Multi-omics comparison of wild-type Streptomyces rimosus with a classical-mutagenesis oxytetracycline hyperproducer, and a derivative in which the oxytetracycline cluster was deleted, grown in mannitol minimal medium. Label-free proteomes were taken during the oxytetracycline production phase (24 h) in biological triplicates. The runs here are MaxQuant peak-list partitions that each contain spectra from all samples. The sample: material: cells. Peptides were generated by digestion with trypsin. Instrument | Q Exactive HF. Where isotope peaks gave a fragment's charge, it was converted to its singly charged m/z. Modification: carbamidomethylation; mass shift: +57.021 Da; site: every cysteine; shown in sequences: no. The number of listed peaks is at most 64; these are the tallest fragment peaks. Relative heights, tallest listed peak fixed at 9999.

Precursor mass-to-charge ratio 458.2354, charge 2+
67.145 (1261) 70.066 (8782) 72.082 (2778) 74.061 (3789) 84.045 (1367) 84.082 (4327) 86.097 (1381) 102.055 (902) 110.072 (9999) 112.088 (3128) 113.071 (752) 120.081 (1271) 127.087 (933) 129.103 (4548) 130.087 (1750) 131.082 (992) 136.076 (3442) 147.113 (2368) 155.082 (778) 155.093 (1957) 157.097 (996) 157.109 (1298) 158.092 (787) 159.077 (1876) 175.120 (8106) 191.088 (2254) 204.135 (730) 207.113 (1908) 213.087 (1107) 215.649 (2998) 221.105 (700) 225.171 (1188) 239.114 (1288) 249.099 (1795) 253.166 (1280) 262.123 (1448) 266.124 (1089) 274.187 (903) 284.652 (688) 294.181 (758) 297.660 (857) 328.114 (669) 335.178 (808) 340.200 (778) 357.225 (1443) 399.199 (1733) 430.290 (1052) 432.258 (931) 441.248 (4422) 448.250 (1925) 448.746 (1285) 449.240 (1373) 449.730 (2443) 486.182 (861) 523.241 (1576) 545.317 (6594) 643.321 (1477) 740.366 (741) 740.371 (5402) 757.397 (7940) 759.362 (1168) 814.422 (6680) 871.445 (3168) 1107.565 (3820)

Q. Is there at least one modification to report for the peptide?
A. No, none to report.

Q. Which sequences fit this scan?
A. {"TGPDDVRR": 0.99}

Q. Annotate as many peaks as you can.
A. 175.120 = y1 | 430.290 = y3 | 545.317 = y4 | 757.397 = y6 | 814.422 = y7 | 159.077 = b2 | 486.182 = b5 | 157.109 = y1-H2O | 158.092 = y1-NH3 | 643.321 = y5-NH3 | 740.371 = y6-NH3 | 399.199 = y7-NH3^2+ | 74.061 = a1 | 131.082 = a2 | 127.087 = int GP-CO | 155.082 = int GP | 213.087 = int PD | 328.114 = int PDD | 70.066 = immonium P | 72.082 = immonium V | 112.088 = immonium R-NH3

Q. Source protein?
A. Tyrocidine synthase 3 (tycC3, A0ABY3YY77), residues 1093 to 1100.

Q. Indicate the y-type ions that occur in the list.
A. y1, y3, y4, y6 and y7.

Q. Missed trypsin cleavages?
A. 1, namely after R7.